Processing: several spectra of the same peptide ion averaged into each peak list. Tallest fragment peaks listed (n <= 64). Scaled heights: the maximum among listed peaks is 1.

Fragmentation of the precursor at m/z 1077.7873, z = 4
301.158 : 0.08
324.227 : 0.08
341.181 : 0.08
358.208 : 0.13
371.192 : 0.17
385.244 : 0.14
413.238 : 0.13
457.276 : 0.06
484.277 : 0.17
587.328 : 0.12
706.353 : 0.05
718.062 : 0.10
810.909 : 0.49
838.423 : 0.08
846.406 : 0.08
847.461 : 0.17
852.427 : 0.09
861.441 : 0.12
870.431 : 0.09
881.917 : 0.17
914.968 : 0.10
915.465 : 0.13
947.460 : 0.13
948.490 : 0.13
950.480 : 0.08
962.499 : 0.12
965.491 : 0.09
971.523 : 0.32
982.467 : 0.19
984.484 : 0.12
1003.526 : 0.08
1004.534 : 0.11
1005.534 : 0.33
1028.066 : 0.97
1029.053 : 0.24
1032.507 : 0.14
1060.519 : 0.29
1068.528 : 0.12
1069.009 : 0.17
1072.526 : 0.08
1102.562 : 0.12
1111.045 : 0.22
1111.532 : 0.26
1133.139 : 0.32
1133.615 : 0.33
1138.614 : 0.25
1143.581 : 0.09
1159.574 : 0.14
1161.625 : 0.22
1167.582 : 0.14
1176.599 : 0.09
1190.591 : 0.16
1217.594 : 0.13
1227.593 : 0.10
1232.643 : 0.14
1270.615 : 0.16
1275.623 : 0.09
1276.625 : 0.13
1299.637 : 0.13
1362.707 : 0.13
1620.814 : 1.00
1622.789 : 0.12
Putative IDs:
1) LADLAQQLDAELHGDGDIVITGVASMQSAQTGHITFM(ox)VNPK (confidence 0.90)
Modified residues: oxidation on M37 | Chemical formula: C185H299N51O63S2 | Explained intensity: 25% | From protein: UDP-3-O-(3-hydroxymyristoyl)glucosamine N-acyltransferase (lpxD, P21645) | Location: 6-46 | Organism: Escherichia coli | Residues the ladder does not order: L1-L4, Q6-D17, I18-V19, G22-V23, A24-T31, H33-I34, T35-M37, N39-K41
Peaks accounted for: 341.181 y3-NH3, 358.208 y3, 371.192 int(ADLA), 385.244 a4, 413.238 b4, 457.276 y4, 484.277 b5, 852.427 y7, 881.917 b17^2+, 948.490 y8-NH3, 950.480 b9-H2O, 982.467 y18^2+, 1060.519 y20^2+, 1102.562 y9, 1111.045 y21^2+, 1111.532 y21^2+ M+1, 1159.574 y10, 1167.582 y22^2+, 1275.623 y36^3+

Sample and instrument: The sample material stems from Escherichia coli. The experiment used HCD for fragmentation.